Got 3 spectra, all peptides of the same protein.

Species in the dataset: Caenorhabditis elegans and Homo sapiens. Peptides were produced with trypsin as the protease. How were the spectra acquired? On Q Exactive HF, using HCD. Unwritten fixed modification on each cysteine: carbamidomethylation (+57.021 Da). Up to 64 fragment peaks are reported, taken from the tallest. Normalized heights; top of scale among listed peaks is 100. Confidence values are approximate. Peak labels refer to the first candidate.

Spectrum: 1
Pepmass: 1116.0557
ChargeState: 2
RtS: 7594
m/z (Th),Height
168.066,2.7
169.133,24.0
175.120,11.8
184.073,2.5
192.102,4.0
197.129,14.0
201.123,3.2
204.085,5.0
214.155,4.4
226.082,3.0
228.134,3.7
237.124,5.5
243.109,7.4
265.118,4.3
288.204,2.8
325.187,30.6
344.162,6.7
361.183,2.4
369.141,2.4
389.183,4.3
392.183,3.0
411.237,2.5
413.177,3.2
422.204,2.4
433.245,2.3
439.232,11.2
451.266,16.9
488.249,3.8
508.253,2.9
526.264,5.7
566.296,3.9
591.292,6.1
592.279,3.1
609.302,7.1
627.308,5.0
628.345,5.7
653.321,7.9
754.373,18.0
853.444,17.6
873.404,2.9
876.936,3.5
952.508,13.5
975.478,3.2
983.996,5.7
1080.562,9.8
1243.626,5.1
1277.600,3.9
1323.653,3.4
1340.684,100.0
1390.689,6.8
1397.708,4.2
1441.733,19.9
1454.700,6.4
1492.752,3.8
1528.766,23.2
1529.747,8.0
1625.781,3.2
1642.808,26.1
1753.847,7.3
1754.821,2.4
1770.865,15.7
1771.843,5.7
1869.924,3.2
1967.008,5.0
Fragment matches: 169.133 is internal PV-CO, 175.120 is y1, 197.129 is internal PV, 201.123 is internal VT, 228.134 is internal VQ, 237.124 is a2, 243.109 is internal QN, 265.118 is b2, 288.204 is y2, 325.187 is internal PVQ, 344.162 is b3-H2O, 389.183 is internal PYQ, 392.183 is internal DYI, 439.232 is internal PVQN, 451.266 is y3, 488.249 is internal PYQV, 526.264 is internal PVQNS, 566.296 is y4, 627.308 is internal PVQNST, 653.321 is y5, 754.373 is y6, 853.444 is y7, 873.404 is b8-H2O, 876.936 is y15-H2O(2+), 952.508 is y8, 975.478 is y17-NH3(2+), 983.996 is y17(2+), 1080.562 is y9, 1243.626 is y10, 1323.653 is y11-NH3, 1340.684 is y11, 1441.733 is y12, 1528.766 is y13, 1625.781 is y14-NH3, 1642.808 is y14, 1753.847 is y15-NH3, 1770.865 is y15, 1869.924 is y16, 1967.008 is y17
Top candidate: YTPVQNSTPYQVVTSDYIR (very strong)

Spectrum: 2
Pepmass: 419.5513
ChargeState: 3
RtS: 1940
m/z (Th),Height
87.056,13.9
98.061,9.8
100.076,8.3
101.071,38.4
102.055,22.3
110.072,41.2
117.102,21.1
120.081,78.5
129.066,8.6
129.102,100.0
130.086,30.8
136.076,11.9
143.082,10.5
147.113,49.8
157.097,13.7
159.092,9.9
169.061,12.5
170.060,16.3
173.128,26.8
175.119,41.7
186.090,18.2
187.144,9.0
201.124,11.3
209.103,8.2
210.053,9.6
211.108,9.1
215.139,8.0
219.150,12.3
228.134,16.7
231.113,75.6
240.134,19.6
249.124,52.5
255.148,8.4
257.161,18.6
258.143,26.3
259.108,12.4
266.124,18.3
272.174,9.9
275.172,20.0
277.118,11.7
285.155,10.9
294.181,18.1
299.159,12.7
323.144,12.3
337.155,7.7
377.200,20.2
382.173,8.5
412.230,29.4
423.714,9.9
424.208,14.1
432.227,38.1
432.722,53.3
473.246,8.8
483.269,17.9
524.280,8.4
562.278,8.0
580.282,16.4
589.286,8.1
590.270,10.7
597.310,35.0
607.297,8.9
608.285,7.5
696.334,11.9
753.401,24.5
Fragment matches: 87.056 is imm. N, 101.071 is imm. Q, 102.055 is a1, 110.072 is imm. H, 120.081 is imm. F, 129.102 is y1-H2O, 130.086 is y1-NH3, 147.113 is y1, 157.097 is internal GV, 209.103 is internal AH, 228.134 is internal VQ, 249.124 is a2, 257.161 is y2-H2O, 258.143 is y2-NH3, 259.108 is b2-H2O, 266.124 is internal HQ, 275.172 is y2, 277.118 is b2, 285.155 is internal VQG, 299.159 is y5(2+), 323.144 is internal NAH, 377.200 is y7(2+), 412.230 is y3, 432.227 is internal FVQG, 432.722 is y8-NH3(2+), 483.269 is y4, 580.282 is y5-NH3, 597.310 is y5, 753.401 is y7
Top candidate: EFVQGVNAHQK (very strong)

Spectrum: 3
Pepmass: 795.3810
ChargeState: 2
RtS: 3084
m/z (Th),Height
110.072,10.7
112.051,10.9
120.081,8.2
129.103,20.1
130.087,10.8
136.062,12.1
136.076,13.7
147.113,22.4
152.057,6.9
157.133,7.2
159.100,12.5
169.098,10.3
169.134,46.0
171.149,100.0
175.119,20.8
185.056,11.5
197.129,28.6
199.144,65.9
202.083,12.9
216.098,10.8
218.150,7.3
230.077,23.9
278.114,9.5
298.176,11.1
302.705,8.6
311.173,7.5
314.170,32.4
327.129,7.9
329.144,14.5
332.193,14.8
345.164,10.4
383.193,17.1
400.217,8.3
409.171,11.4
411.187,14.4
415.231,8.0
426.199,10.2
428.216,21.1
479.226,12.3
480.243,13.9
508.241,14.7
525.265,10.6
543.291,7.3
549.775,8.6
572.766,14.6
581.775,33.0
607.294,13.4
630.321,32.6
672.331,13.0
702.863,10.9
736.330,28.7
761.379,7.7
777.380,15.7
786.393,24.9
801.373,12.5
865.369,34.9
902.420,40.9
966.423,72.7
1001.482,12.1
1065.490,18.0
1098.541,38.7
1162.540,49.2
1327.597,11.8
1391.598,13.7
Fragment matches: 129.103 is y1-H2O, 130.087 is y1-NH3, 147.113 is y1, 169.134 is internal PV-CO, 171.149 is a2, 197.129 is internal PV, 199.144 is b2, 202.083 is internal DN-CO, 218.150 is y2, 230.077 is internal DN, 298.176 is internal PVT, 311.173 is internal NPV, 314.170 is b3, 327.129 is internal DNP, 329.144 is internal VDN, 332.193 is y3, 400.217 is a4, 411.187 is b4-NH3, 415.231 is y4-CH4SO, 426.199 is internal VDNP, 428.216 is b4, 479.226 is y4, 508.241 is b5-NH3, 525.265 is b5, 543.291 is y5-CH4SO, 549.775 is y10-CH4SO(2+), 572.766 is y10-H2O(2+), 581.775 is y10(2+), 607.294 is y5, 672.331 is y6-CH4SO, 736.330 is y6, 801.373 is y7-CH4SO, 865.369 is y7, 902.420 is y8-CH4SO, 966.423 is y8, 1065.490 is y9, 1098.541 is y10-CH4SO, 1162.540 is y10, 1391.598 is y12
Top candidate: VVDNPVTEEQM[Oxidation]NAK (very strong)

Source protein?
SH3 domain-containing protein (CELE_F49E2.2, A6ZJ46, Caenorhabditis elegans).

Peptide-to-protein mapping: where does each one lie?
EFVQGVNAHQK (145-155), YTPVQNSTPYQVVTSDYIR (444-462), VVDNPVTEEQMNAK (466-479).

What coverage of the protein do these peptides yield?
8% (44 of 576 residues).